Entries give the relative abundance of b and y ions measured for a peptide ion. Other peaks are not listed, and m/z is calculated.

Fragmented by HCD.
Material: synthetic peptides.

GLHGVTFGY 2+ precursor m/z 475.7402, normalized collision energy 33
182.081 | 100 [y1]
239.103 | 59 [y2]
308.172 | 18 [b3]
365.193 | 28 [b4]
386.171 | 2 [y3]
464.262 | 17 [b5]
565.309 | 15 [b6]
712.378 | 6 [b7]
769.399 | 13 [b8]

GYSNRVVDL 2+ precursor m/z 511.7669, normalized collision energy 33
132.102 | 30 [y1]
221.092 | 20 [b2]
247.129 | 42 [y2]
346.197 | 2 [y3]
483.256 | 7 [y8^2]
578.268 | 22 [b5]
601.367 | 3 [y5]
677.337 | 27 [b6]
715.410 | 10 [y6]
776.405 | 36 [b7]
802.442 | 100 [y7]
891.432 | 34 [b8]

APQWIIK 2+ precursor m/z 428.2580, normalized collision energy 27
147.113 | 11 [y1]
169.097 | 6 [b2]
260.197 | 7 [y2]
373.281 | 3 [y3]
392.739 | 100 [y6^2]
483.235 | 2 [b4]
559.360 | 12 [y4]
596.319 | 3 [b5]
687.419 | 17 [y5]
784.472 | 11 [y6]

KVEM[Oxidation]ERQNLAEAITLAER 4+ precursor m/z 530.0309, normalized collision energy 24
175.119 | 3 [y1]
244.645 | 5 [y4^2]
295.169 | 14 [y5^2]
304.162 | 6 [y2]
351.711 | 4 [y6^2]
375.199 | 41 [y3]
382.197 | 2 [b9^3]
405.877 | 4 [b10^3]
448.891 | 6 [b11^3]
472.570 | 5 [b12^3]
488.283 | 31 [y4]
510.264 | 1 [b13^3]
516.251 | 8 [b8^2]
543.947 | 15 [b14^3]
572.793 | 11 [b9^2]
589.330 | 72 [y5]
608.311 | 14 [b10^2]
672.832 | 42 [b11^2]
702.414 | 7 [y6]
708.351 | 100 [b12^2]
764.893 | 26 [b13^2]
773.452 | 4 [y7]
815.417 | 11 [b14^2]
902.494 | 2 [y8]

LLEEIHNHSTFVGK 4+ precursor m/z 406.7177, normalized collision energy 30
147.113 | 43 [y1]
204.134 | 100 [y2]
227.175 | 19 [b2]
303.203 | 42 [y3]
342.842 | 4 [y9^3]
380.537 | 2 [y10^3]
388.208 | 9 [y7^2]
445.230 | 15 [y8^2]
450.271 | 31 [y4]
493.756 | 4 [b8^2]
504.260 | 8 [y13^3]
513.759 | 60 [y9^2]
551.319 | 25 [y5]
570.301 | 30 [y10^2]
634.823 | 28 [y11^2]
638.351 | 24 [y6]
699.344 | 39 [y12^2]
775.410 | 15 [y7]
849.446 | 3 [b7]
889.453 | 24 [y8]
1026.512 | 4 [y9]

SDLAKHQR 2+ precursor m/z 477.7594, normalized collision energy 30
175.119 | 19 [y1]
203.066 | 20 [b2]
284.669 | 14 [y4^2]
303.178 | 22 [y2]
316.150 | 50 [b3]
320.188 | 29 [y5^2]
376.730 | 88 [y6^2]
387.187 | 13 [b4]
434.243 | 19 [y7^2]
440.236 | 100 [y3]
515.282 | 2 [b5]
568.331 | 65 [y4]
639.369 | 75 [y5]
652.341 | 1 [b6]
752.453 | 19 [y6]
780.400 | 5 [b7]
867.480 | 2 [y7]

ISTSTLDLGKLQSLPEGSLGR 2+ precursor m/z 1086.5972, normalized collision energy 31
175.119 | 6 [y1]
201.123 | 4 [b2]
232.140 | 7 [y2]
302.171 | 3 [b3]
345.224 | 6 [y3]
389.203 | 3 [b4]
432.257 | 3 [y4]
489.278 | 28 [y5]
490.251 | 7 [b5]
603.335 | 3 [b6]
618.321 | 4 [y6]
642.867 | 1 [y12^2]
671.378 | 4 [y13^2]
715.373 | 100 [y7]
718.362 | 19 [b7]
727.920 | 10 [y14^2]
785.433 | 7 [y15^2]
828.457 | 16 [y8]
831.446 | 4 [b8]
841.975 | 4 [y16^2]
842.462 | 4 [b16^2]
888.467 | 3 [b9]
892.499 | 4 [y17^2]
915.489 | 34 [y9]
936.015 | 6 [y18^2]
986.539 | 9 [y19^2]
1016.562 | 4 [b10]
1030.055 | 7 [y20^2]
1043.548 | 37 [y10]
1129.646 | 10 [b11]
1156.632 | 48 [y11]
1257.705 | 6 [b12]
1284.727 | 13 [y12]
1341.749 | 49 [y13]
1344.737 | 3 [b13]
1454.833 | 19 [y14]
1457.821 | 4 [b14]
1569.859 | 21 [y15]
1682.944 | 6 [y16]
1683.916 | 7 [b16]
1783.991 | 3 [y17]

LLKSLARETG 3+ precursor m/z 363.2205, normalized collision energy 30
177.087 | 3 [y2]
227.175 | 4 [b2]
431.243 | 21 [y8^2]
442.302 | 4 [b4]
456.287 | 1 [b8^2]
462.231 | 11 [y4]
487.785 | 9 [y9^2]
533.268 | 33 [y5]
646.352 | 14 [y6]
733.384 | 100 [y7]
861.479 | 5 [y8]

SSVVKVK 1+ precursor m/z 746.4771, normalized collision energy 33
147.113 | 11 [y1]
175.071 | 7 [b2]
246.181 | 15 [y2]
274.140 | 100 [b3]
373.208 | 61 [b4]
374.276 | 45 [y3]
473.345 | 21 [y4]
501.303 | 17 [b5]
600.372 | 72 [b6]

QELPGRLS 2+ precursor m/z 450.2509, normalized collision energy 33
258.108 | 13 [b2]
265.158 | 30 [y5^2]
371.193 | 5 [b3]
397.730 | 3 [b7^2]
432.257 | 16 [y4]
529.309 | 100 [y5]
642.393 | 29 [y6]
771.436 | 5 [y7]

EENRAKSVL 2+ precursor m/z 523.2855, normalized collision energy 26
132.102 | 7 [y1]
231.170 | 20 [y2]
259.092 | 7 [b2]
318.202 | 8 [y3]
364.688 | 5 [b6^2]
394.243 | 24 [y7^2]
408.204 | 27 [b7^2]
446.297 | 4 [y4]
457.738 | 100 [b8^2]
458.764 | 14 [y8^2]
517.334 | 3 [y5]
529.237 | 6 [b4]
600.274 | 10 [b5]
728.369 | 52 [b6]
787.478 | 7 [y7]
815.401 | 18 [b7]
914.469 | 5 [b8]

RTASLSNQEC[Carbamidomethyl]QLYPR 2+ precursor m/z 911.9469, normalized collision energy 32
175.119 | 40 [y1]
272.172 | 100 [y2]
416.225 | 15 [b4]
429.725 | 17 [b8^2]
435.235 | 43 [y3]
529.309 | 28 [b5]
548.319 | 25 [y4]
574.262 | 26 [b10^2]
616.341 | 20 [b6]
638.291 | 31 [b11^2]
694.833 | 26 [b12^2]
730.384 | 18 [b7]
836.408 | 89 [y6]
858.443 | 46 [b8]
965.451 | 37 [y7]
987.485 | 97 [b9]
1093.510 | 18 [y8]
1147.516 | 20 [b10]
1207.552 | 25 [y9]
1275.575 | 43 [b11]
1294.584 | 49 [y10]
1388.659 | 62 [b12]
1407.669 | 15 [y11]
1494.701 | 23 [y12]
1551.722 | 77 [b13]
1565.738 | 38 [y13]
1666.785 | 55 [y14]

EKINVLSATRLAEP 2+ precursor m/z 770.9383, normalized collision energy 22
116.071 | 3 [y1]
245.113 | 3 [y2]
258.145 | 2 [b2]
371.229 | 4 [b3]
584.340 | 4 [b5]
585.336 | 2 [y5]
613.367 | 1 [b11^2]
648.885 | 9 [b12^2]
686.383 | 2 [y6]
697.424 | 5 [b6]
706.417 | 2 [y13^2]
713.407 | 100 [b13^2]
757.420 | 4 [y7]
784.456 | 1 [b7]
844.452 | 9 [y8]
855.493 | 1 [b8]
956.541 | 1 [b9]
957.536 | 11 [y9]
1056.605 | 2 [y10]
1112.642 | 2 [b10]
1170.648 | 5 [y11]
1283.732 | 4 [y12]
1296.763 | 5 [b12]
1425.806 | 2 [b13]